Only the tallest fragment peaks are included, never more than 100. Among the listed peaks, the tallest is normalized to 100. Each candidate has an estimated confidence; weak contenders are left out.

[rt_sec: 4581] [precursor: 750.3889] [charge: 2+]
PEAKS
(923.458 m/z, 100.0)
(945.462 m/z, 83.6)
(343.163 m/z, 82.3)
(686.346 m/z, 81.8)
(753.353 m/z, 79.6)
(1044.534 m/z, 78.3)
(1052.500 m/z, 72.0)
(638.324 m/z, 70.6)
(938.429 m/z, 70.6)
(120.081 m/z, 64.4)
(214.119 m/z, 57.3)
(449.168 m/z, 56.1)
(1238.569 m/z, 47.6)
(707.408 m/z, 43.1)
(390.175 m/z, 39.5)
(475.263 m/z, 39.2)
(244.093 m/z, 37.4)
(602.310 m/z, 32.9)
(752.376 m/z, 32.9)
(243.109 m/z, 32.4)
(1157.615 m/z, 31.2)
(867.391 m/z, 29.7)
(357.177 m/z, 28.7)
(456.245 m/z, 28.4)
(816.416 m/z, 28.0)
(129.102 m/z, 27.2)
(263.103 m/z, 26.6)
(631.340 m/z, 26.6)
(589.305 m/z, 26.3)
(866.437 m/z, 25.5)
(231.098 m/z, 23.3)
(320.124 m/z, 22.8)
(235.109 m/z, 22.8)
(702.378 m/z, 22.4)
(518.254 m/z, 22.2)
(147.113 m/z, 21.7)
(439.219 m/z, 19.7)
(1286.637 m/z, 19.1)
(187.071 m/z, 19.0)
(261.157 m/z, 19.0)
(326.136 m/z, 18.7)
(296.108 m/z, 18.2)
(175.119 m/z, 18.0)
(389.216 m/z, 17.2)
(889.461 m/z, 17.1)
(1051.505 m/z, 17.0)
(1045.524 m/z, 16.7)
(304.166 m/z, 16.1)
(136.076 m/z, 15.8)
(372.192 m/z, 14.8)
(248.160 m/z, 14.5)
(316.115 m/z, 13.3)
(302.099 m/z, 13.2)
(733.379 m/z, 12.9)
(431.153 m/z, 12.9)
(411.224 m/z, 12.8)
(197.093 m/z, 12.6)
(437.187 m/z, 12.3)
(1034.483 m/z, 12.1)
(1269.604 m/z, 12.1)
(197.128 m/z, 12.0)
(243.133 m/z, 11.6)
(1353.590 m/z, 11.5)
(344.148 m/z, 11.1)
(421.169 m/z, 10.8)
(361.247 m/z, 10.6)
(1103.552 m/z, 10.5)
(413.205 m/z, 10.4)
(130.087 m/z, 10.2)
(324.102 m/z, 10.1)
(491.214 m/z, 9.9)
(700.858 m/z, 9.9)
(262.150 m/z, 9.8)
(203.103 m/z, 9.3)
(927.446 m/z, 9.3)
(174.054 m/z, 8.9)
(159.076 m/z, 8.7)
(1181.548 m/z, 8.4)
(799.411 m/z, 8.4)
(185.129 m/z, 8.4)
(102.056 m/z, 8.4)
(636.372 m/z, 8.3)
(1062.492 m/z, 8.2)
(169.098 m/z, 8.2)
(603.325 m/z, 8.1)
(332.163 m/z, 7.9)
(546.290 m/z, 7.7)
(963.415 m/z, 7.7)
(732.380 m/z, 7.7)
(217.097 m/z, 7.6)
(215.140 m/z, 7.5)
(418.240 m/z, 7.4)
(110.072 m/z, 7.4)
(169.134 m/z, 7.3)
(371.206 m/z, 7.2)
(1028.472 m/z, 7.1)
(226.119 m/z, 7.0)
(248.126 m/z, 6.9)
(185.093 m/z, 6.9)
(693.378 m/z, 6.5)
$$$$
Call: VNELVENALEQNK (99%)
Precursor error: +0.3 ppm
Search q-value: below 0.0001
Residues the ladder does not order: none
Assignments:
- y1+, 147.113
- y2+, 261.157
- y3+, 389.216
- y4+, 518.254
- y5+, 631.340
- y6+, 702.378
- y7+, 816.416
- y8+, 945.462
- y9+, 1044.534
- y10+, 1157.615
- y11+, 1286.637
- y12++, 700.858
- b2+, 214.119
- b3+, 343.163
- b4+, 456.245
- y1-H2O+, 129.102
- y1-NH3+, 130.087
- y3-H2O+, 371.206
- y3-NH3+, 372.192
- y8-H2O+, 927.446
- b2-NH3+, 197.093
- b3-NH3+, 326.136
- b4-NH3+, 439.219
- internal-NEL, 357.177
- imm E, 102.056
Apparently also in the isolation window: FDGEEGLDYGGVSR, 2+, precursor 750.84. Ions: y1+ 175.119, y2+ 262.150, b2+ 263.103, b3+ 320.124, y4+ 418.240, b4+ 449.168, y5+ 475.263, y6+ 638.324, y7+ 753.353, y8+ 866.437, y9+ 923.458, y10+ 1052.500, y11+ 1181.548, y12+ 1238.569, y13+ 1353.590

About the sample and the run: Proteolysis was carried out with trypsin. These are HCD spectra.